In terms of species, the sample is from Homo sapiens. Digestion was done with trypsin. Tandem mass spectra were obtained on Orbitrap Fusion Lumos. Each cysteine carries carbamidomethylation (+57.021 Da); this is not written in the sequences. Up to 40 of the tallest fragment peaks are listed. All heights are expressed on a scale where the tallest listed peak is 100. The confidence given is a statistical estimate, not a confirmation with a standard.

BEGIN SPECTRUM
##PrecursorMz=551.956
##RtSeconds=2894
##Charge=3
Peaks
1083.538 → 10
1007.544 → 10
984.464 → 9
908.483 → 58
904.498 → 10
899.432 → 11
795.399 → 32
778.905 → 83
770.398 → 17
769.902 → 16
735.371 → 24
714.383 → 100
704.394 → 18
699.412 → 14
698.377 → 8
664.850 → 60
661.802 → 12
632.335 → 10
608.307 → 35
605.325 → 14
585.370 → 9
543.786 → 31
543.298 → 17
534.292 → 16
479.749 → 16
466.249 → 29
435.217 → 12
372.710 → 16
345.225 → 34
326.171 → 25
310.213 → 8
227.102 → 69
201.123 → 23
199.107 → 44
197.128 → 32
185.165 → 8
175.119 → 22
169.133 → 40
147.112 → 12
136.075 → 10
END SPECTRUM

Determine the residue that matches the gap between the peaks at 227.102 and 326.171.
With a residue mass of 99.068, valine (V) matches the gap of 99.069.

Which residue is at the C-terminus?
Arginine [R].

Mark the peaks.
714.38: y13^2
778.91: y14^2
227.10: b2
664.85: y12^2
199.11: a2
608.31: y11^2
345.23: y3
543.79: y10^2
326.17: b3
175.12: y1
770.40: y14-17^2
372.71: y6^2
769.90: y14-18^2
899.43: y8-17

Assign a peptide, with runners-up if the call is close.
1. PEVLEAVGDRQDGLR - secure, 99%

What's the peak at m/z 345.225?
m/z 345.225 is due to y3, that is, the last 3 residues (GLR), charge 1+.